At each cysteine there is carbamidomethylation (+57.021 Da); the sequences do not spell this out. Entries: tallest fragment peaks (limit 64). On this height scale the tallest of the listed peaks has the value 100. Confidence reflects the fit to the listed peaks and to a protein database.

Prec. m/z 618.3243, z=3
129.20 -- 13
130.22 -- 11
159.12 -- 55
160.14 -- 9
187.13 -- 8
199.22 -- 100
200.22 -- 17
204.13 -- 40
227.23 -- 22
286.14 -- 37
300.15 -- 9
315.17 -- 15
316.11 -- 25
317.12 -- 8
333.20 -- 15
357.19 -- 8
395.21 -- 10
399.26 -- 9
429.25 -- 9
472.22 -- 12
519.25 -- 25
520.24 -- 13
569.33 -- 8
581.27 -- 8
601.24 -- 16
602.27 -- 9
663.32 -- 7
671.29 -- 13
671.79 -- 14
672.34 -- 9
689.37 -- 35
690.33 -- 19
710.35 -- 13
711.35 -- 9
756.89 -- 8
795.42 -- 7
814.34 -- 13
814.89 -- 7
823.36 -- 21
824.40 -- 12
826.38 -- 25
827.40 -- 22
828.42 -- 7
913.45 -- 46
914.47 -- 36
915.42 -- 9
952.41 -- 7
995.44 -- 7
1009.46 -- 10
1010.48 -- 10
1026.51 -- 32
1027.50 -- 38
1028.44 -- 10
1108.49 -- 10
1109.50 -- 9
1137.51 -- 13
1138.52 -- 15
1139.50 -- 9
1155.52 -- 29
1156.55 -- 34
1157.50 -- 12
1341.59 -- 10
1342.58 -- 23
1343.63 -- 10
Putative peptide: LLDGLWEISHGLWEGK (prob. 99%)
PTMs: none | Calculated monoisotopic mass: 1851.9519 Da | Error: -0.5 ppm | Backbone bonds with an ion: 11 of 15 | Precursor neutral mass: 1851.951 Da | Order not shown by the fragments: D3-G4, G11-L12, G15-K16
Fragment matches: 159.12 [imm. W], 187.13 [y2-NH3], 199.22 [a2], 204.13 [y2], 227.23 [b2], 315.17 [y3-H2O], 316.11 [y3-NH3], 333.20 [y3], 399.26 [b4], 519.25 [y4], 569.33 [y10-H2O^2], 671.79 [y11^2], 689.37 [y6], 690.33 [y6 isotope], 814.34 [y14^2], 826.38 [y7], 913.45 [y8], 1009.46 [y9-NH3 or b9-H2O], 1026.51 [y9], 1027.50 [b9], 1028.44 [b9 isotope], 1137.51 [y10-H2O], 1138.52 [y10-NH3], 1139.50 [y10-NH3 isotope], 1155.52 [y10], 1341.59 [y11]

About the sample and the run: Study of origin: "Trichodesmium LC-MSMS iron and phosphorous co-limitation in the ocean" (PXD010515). Derived from Trichodesmium erythraeum IMS101. Conditions of this sample: strain: IMS101. The digest was prepared with trypsin. Mass spectrometer used: Orbitrap Fusion. Fragment tolerance: 0.5 m/z.